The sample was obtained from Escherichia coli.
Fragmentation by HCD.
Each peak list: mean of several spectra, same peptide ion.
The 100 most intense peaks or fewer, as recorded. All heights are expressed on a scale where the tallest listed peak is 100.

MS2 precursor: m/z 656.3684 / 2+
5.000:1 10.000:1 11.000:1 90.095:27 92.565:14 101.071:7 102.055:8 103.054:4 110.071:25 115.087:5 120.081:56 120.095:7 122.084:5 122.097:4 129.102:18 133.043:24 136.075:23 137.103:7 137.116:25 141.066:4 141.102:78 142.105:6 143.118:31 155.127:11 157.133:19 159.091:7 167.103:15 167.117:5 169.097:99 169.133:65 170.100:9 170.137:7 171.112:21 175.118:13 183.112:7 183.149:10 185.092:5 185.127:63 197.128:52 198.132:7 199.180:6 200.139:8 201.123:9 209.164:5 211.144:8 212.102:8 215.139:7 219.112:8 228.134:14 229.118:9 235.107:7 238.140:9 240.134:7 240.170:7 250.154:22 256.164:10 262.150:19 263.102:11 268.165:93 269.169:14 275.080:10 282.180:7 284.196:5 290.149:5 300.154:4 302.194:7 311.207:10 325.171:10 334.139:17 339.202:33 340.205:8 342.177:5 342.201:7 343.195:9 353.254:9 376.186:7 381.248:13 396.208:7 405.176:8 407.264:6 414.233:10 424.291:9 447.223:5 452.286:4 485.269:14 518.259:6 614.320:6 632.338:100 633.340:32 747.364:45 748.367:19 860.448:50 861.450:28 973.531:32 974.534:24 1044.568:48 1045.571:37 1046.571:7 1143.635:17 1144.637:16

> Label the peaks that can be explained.
185.127  y1 +R[+10.0083]
256.164  y2 +A
343.195  y3 +S
414.233  y4 +A
485.269  y5 +A
632.338  y6 +F
747.364  y7 +D
860.448  y8 +L
973.531  y9 +L
1044.568  y10 +A
1143.635  y11 +V
169.097  b2 +AP
268.165  b3 +V
339.202  b4 +A
452.286  b5 +L
167.117  y1-18
250.154  b3-18
141.102  a2
240.170  a3
311.207  a4
424.291  a5
143.118  int(VA-28)
169.133  int(PV-28)
171.112  int(VA)
197.128  int(PV)
201.123  int(LD-28)
219.112  int(FA)
229.118  int(LD)
235.107  int(DF-28)
263.102  int(DF)
284.196  int(VAL)
290.149  int(FAA)
334.139  int(DFA)
342.201  int(LLD)
376.186  int(LDF)
381.248  int(PVAL)
405.176  int(DFAA)
447.223  int(LDFA)
120.081  immonium F
142.105  a2+i
170.100  b2+i
170.137  int(PV-28)+i
198.132  int(PV)+i
269.169  b3+i
340.205  b4+i
633.340  y6+i
748.367  y7+i
861.450  y8+i
974.534  y9+i
1045.571  y10+i
1046.571  y10+2i
1144.637  y11+i

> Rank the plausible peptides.
APVALLDFAASAR[+10.0083]
How sure: 99%